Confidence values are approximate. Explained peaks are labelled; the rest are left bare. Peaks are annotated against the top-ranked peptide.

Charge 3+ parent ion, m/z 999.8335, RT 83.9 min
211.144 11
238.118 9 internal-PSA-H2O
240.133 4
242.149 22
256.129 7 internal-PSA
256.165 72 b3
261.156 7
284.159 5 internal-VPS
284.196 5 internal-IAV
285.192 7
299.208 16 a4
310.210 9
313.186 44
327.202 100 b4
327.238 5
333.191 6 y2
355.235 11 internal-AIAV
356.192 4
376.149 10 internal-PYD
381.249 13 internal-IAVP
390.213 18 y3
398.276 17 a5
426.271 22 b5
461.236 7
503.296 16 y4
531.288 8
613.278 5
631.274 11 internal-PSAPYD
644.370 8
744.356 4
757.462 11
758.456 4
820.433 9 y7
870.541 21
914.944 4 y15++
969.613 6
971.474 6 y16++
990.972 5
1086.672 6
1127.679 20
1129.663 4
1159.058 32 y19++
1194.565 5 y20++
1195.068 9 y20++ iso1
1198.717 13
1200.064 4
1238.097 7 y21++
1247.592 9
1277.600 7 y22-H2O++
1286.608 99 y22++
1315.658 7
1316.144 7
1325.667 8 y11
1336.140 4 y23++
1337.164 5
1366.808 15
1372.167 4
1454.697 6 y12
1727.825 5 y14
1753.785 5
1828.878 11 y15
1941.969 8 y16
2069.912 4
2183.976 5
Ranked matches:
1) AAIAVPSAPYDITC(+57.02)LESFRDSMVLGWK	99%
Modifications: carbamidomethylation on C14
Theoretical neutral mass: 2996.4776 Da
Precursor mass error: +0.4 ppm
Backbone bonds with an ion: 15 of 26
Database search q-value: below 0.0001
Neutral mass: 2996.479 Da
Order not fixed by the main ion series: A1-I3, P9-D11, C14-L15, S17-D20, S21-V23, W26-K27

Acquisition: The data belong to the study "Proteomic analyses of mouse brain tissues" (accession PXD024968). Material from Mus musculus was analysed. Proteins were subjected to digestion with trypsin. Spectra were recorded on Q Exactive HF using HCD fragmentation.